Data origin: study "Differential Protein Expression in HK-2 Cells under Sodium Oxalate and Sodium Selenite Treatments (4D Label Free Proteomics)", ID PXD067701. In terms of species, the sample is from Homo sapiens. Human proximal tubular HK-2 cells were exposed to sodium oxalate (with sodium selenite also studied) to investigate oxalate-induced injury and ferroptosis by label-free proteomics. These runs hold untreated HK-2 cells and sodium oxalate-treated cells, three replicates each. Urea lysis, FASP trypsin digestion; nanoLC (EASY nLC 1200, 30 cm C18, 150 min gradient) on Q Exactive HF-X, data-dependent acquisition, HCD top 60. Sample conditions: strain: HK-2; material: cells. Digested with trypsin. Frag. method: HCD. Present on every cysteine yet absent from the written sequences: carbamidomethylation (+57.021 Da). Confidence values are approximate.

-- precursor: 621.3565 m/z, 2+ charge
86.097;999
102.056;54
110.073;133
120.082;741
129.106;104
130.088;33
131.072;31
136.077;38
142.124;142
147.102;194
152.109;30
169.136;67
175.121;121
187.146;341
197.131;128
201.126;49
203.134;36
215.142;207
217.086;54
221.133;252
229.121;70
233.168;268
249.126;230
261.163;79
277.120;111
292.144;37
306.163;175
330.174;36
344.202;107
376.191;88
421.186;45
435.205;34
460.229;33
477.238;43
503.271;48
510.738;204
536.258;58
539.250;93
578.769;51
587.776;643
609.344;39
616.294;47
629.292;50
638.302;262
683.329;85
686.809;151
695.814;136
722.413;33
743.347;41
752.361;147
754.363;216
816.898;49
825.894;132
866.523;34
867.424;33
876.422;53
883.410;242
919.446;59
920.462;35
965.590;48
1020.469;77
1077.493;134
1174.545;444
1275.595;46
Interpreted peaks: 866.523 [y7] | 965.590 [y8] | 277.120 [b2] | 376.191 [b3] | 130.088 [y1-NH3] | 249.126 [a2] | 86.097 [imm. L/I] | 102.056 [imm. E] | 110.073 [imm. H] | 120.082 [imm. F]
Candidate: FEVENLILHK
Conf.: 60%
Other possibilities: none found